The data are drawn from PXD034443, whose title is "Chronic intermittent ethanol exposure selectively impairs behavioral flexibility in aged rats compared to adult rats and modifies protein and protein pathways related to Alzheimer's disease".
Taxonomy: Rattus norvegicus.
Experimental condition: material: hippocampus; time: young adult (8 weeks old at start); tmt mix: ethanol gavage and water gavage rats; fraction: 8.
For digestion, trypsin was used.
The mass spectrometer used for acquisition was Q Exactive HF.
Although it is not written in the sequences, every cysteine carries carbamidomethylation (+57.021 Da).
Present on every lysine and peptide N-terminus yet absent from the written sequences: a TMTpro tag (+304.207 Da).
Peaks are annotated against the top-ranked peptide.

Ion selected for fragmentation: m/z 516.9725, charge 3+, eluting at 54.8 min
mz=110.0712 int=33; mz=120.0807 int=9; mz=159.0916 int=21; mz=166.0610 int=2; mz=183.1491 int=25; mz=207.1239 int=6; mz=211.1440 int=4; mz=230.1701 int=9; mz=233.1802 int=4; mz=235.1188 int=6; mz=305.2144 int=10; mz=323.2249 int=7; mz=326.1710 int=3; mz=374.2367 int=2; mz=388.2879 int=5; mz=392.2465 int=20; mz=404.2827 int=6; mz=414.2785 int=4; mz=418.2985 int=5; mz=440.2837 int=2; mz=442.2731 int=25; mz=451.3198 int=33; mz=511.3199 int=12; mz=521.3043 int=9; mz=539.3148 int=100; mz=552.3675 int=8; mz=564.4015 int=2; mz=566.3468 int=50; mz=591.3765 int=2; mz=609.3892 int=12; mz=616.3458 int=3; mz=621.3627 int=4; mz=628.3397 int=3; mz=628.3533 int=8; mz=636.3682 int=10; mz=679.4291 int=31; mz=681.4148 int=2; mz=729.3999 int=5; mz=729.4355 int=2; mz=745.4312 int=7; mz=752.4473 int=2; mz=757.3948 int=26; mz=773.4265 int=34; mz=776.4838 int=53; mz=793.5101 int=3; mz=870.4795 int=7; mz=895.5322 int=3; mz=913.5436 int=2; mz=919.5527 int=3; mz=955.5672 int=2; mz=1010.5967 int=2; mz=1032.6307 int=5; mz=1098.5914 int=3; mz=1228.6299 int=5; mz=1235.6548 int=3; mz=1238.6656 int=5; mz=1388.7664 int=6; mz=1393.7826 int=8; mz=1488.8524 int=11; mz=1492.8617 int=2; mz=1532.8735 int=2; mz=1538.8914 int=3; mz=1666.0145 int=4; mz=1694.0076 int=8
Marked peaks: 451.32 y1 +K, 566.35 y2 +D, 679.43 y3 +I, 776.48 y4 +P, 913.54 y5 +H, 1010.60 y6 +P, 392.25 b1 +S, 539.31 b2 +F, 636.37 b3 +P, 773.43 b4 +H, 870.48 b5 +P, 1098.59 b7 +ID, 895.53 y5-18, 521.30 b2-18, 511.32 a2, 745.43 a4, 183.15 internal PI-28, 207.12 internal PH-28, 211.14 internal PI, 235.12 internal PH, 326.17 internal PID, 110.07 imm. H, 120.08 imm. F, 305.21 intact tag
Call: SFPHPIDK
Posterior probability: 99%
Mods: only the fixed ones
Formula: C60[13C]14H115N13[15N]4O18
Error: -0.0 ppm
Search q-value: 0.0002
Protein match: Son of sevenless homolog 1 (Drosophila) (Sos1, A6H9Q3)
Organism: Rattus norvegicus
Measured neutral mass: 1547.896 Da
Order not shown by the fragments: none